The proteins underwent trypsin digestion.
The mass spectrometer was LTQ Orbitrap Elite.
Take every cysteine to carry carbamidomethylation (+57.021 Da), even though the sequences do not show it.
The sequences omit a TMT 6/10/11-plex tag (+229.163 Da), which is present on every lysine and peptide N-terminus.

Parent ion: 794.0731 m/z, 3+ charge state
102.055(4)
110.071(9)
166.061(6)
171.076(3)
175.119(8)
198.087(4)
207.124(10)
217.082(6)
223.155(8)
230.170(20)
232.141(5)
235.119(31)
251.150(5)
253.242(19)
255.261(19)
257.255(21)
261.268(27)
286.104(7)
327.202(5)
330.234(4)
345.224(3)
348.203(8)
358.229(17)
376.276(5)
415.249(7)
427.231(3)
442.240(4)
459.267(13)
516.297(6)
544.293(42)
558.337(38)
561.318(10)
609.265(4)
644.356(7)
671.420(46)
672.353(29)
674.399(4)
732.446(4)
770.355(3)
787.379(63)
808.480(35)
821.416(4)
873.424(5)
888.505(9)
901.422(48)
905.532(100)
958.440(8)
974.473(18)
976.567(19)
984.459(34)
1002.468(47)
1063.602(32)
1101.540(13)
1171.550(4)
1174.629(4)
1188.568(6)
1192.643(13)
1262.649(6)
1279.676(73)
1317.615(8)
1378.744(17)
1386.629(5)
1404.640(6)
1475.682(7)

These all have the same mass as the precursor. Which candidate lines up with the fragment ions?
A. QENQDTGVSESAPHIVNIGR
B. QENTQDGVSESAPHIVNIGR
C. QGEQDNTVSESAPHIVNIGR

Choose C, QGEQDNTVSESAPHIVNIGR.

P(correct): 99%
What each peak is: 905.532 (y8), 1279.676 (y12), 787.379 (b5), 901.422 (b6), 1002.468 (b7), 671.420 (y6), 544.293 (b3), 558.337 (y5), 808.480 (y7), 984.459 (b7-H2O), 1063.602 (y10), 235.119 (internal PH), 672.353 (b4), 230.170 (tag ion), 976.567 (y9), 974.473 (y18-H2O++), 1378.744 (y13), 358.229 (b1), 1101.540 (b8), 1192.643 (y11), 459.267 (y4), 207.124 (internal PH-CO), 561.318 (internal PHIVN), 888.505 (y8-NH3), 110.071 (Imm-H), 348.203 (internal PHI), 175.119 (y1), 223.155 (internal HI-CO), 1317.615 (b10), 415.249 (b2), 1475.682 (b12), 644.356 (a4), 516.297 (a3), 1262.649 (y12-NH3), 1404.640 (b11), 1188.568 (b9), 217.082 (internal SE), 327.202 (internal IVN), 873.424 (a6), 251.150 (internal HI), 1386.629 (b11-H2O), 232.141 (y2), 442.240 (y4-NH3), 1174.629 (y11-H2O), 330.234 (a1), 102.055 (Imm-E), 1171.550 (b9-NH3), 674.399 (internal PHIVNI), 345.224 (y3), 770.355 (b5-NH3)